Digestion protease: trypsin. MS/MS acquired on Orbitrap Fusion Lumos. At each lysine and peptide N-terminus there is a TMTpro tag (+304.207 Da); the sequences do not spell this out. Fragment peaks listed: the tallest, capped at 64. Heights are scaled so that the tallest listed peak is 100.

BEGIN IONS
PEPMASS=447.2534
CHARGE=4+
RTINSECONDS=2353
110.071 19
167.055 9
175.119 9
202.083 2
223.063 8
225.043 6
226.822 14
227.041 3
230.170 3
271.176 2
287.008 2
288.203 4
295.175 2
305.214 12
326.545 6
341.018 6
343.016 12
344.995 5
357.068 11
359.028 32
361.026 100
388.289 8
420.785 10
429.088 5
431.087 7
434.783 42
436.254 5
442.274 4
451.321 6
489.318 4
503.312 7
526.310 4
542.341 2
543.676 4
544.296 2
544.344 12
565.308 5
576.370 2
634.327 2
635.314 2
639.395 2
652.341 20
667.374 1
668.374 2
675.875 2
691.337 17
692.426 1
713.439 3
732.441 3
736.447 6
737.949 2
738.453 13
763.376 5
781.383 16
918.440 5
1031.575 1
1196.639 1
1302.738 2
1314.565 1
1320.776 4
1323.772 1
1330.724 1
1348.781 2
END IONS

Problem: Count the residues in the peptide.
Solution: The peptide is 9 residues long.

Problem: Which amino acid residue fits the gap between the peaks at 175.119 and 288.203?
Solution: The difference is 113.084, which corresponds to leucine or isoleucine (L/I), residue mass 113.084.

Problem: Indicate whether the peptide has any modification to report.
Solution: No modifications to list.

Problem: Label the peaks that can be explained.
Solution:
y1 +R	175.119
y2 +L	288.203
y4 +NY	565.308
y5 +S	652.341
y6 +E	781.383
y7 +H	918.440
y8++ +K	675.875
b1 +M	436.254
b2++ +K	434.783
b3++ +H	503.312
b6++ +ESN	668.374
y2-NH3	271.176
y5-H2O	634.327
y5-NH3	635.314
y6-H2O	763.376
imm. H	110.071
whole tag	305.214

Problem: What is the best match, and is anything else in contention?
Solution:
  MKHESNYLR [almost certain]

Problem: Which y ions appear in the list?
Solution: y1, y2, y4, y5, y6, y7 and y8.